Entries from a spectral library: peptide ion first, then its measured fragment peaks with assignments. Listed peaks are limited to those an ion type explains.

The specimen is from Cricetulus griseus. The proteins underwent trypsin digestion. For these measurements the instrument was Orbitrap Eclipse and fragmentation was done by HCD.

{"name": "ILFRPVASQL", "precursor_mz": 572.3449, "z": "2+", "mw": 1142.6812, "peakList": {"120.081": [1000, "F immonium"], "132.101": [231, "y1"], "169.133": [69, "int. PV-CO"], "197.128": [109, "int. PV"], "199.180": [805, "a2"], "216.097": [226, "int. SQ"], "227.175": [428, "b2"], "233.164": [557, "int. LF-CO"], "242.150": [250, "y2-H2O"], "243.133": [215, "y2-NH3"], "260.160": [87, "y2"], "261.159": [271, "int. LF"], "330.162": [146, "y3-NH3"], "399.256": [107, "b7++"], "442.773": [76, "b8++"], "530.345": [184, "b4"], "698.471": [114, "a6"], "726.463": [286, "b6"], "797.503": [584, "b7"], "856.537": [131, "a8"], "866.526": [277, "b8-H2O"], "884.531": [536, "b8"], "900.493": [369, "y8-NH3"], "917.515": [614, "y8"], "984.598": [105, "a9"], "1012.590": [365, "b9"], "1013.577": [249, "y9-NH3"], "1030.601": [160, "y9"]}}
Probability correct: 99%